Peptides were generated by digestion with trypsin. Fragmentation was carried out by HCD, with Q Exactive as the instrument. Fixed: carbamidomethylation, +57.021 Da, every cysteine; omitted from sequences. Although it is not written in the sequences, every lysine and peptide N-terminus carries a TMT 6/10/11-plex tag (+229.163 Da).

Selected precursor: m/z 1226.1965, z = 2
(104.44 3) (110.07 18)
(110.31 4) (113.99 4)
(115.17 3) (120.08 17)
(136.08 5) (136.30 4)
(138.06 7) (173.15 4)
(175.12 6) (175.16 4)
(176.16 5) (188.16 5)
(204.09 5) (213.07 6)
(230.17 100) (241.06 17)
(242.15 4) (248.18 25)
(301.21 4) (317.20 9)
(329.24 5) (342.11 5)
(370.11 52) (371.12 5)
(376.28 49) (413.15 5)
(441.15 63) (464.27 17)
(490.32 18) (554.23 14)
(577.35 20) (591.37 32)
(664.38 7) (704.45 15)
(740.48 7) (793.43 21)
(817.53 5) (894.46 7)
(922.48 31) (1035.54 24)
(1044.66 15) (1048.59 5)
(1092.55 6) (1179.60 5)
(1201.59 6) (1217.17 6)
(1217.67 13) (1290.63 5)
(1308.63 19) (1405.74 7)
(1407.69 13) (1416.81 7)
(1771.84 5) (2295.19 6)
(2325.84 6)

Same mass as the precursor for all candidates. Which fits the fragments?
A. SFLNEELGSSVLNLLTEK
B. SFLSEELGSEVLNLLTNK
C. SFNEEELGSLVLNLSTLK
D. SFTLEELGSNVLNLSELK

Choose B, SFLSEELGSEVLNLLTNK. Looking at matched b and y ions, we get 4 for A, 17 for B, 3 for C and 3 for D.

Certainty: near certain, 99%
Interpreted peaks: 376.28 [y1] | 490.32 [y2] | 591.37 [y3] | 704.45 [y4] | 817.53 [y5] | 1044.66 [y7] | 1416.81 [y11] | 317.20 [b1] | 464.27 [b2] | 577.35 [b3] | 664.38 [b4] | 793.43 [b5] | 922.48 [b6] | 1035.54 [b7] | 1179.60 [b9] | 1308.63 [b10] | 1407.69 [b11] | 1290.63 [b10-18] | 1217.17 [precursor-18^2+] | 1217.67 [precursor-17^2+] | 120.08 [Imm-F] | 230.17 [whole tag]